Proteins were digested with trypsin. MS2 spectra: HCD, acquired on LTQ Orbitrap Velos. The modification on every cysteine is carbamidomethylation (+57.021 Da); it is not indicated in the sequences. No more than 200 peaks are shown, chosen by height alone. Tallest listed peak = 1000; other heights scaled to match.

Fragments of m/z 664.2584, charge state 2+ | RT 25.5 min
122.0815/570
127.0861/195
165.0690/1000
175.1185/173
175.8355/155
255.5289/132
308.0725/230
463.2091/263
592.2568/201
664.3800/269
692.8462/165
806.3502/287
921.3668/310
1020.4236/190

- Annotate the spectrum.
  175.1185  y(1) +R
463.2091  y(3) +CQ
592.2568  y(4) +E
806.3502  y(6) +VN[Deamidated]
921.3668  y(7) +D
1020.4236  y(8) +V
308.0725  b(2) +M[Oxidation]C

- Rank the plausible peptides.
  M[Oxidation]CVDVN[Deamidated]ECQR, highly likely, 95%

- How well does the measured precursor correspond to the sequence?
  Calc. m/z 664.2574, error +1.5 ppm.

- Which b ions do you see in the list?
  b2.